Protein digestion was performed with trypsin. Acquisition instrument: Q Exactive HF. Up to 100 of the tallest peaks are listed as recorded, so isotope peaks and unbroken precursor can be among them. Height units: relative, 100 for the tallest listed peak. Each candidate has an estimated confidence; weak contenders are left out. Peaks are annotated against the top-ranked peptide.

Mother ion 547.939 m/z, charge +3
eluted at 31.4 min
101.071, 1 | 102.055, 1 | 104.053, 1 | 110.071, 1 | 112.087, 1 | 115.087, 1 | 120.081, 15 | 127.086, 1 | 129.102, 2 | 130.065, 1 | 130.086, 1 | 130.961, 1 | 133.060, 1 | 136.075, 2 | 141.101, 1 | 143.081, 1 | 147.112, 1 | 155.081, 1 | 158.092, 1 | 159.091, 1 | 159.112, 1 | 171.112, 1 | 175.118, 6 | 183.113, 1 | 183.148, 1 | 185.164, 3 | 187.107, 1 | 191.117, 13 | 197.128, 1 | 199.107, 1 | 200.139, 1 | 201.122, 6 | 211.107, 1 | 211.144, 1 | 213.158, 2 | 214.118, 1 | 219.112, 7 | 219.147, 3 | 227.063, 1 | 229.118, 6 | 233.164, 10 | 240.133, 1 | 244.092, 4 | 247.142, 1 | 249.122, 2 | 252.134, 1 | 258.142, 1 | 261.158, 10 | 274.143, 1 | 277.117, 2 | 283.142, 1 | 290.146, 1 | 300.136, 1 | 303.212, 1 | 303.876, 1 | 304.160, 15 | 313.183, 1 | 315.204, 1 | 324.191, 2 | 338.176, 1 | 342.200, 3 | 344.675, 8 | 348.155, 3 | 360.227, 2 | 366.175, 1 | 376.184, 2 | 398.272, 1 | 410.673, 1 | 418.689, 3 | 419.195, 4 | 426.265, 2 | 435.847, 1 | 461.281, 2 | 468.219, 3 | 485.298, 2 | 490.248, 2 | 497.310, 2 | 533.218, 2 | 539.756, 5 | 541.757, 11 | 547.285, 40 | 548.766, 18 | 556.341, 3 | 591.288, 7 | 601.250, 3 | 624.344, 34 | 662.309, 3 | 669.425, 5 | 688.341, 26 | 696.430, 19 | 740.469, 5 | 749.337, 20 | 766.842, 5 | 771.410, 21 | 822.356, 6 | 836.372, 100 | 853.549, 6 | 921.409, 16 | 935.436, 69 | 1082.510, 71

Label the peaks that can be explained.
- 102.055: E immonium
- 112.087: R-NH3 immonium
- 120.081: F immonium
- 158.092: y1-NH3
- 159.112: int. VS-CO
- 175.118: y1
- 185.164: int. VI-CO
- 187.107: int. VS
- 191.117: a2
- 201.122: int. EV-CO
- 211.107: int. EV-H2O
- 213.158: int. VI
- 219.112: b2
- 219.147: int. FV-CO
- 229.118: int. EV
- 233.164: int. IF-CO
- 247.142: int. FV
- 249.122: int. FE-CO
- 261.158: int. IF
- 274.143: y4++
- 277.117: int. FE
- 304.160: y2
- 324.191: int. EVI-H2O
- 342.200: int. EVI
- 348.155: b3
- 360.227: int. VIF
- 376.184: int. FEV
- 418.689: y7++
- 468.219: y8++
- 541.757: y9++
- 662.309: y5
- 749.337: y6
- 836.372: y7
- 935.436: y8
- 1082.510: y9

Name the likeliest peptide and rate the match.
AFEVIFVSSDKDER 0.98

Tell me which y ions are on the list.
y1, y2, y4, y5, y6, y7, y8 and y9.